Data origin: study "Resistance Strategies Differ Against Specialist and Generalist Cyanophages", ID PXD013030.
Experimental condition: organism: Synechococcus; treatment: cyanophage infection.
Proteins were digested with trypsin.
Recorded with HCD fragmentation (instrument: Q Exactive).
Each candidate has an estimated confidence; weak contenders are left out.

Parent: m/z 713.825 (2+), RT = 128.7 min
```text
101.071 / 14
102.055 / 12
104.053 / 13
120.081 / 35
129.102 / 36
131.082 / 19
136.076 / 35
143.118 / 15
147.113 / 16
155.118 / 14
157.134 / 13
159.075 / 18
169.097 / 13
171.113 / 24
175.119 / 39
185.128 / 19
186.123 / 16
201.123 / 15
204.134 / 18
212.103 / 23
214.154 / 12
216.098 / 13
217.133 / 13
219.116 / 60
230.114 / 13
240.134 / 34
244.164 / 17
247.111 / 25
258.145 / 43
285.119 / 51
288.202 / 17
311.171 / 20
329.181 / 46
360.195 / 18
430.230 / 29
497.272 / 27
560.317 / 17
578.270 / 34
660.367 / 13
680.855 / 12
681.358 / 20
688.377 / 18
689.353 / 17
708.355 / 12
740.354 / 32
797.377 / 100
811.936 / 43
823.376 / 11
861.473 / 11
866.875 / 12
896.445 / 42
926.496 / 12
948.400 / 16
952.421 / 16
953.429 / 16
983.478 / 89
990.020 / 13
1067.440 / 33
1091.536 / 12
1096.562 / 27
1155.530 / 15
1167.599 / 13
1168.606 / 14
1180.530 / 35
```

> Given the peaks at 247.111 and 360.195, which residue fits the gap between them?
Subtraction gives 113.084, which matches the residue mass of leucine or isoleucine (L/I) (113.084).

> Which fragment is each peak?
175.119  y1 +R
708.355  y6
823.376  y7 +D
952.421  y8 +E
1067.440  y9 +D
1180.530  y10 +L
247.111  b2 +M[+15.9949]V
360.195  b3 +L
219.116  a2
102.055  immonium E
104.053  immonium M
953.429  y8 M+1

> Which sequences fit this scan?
M[+15.9949]VLDEDTMMAVR (0.99)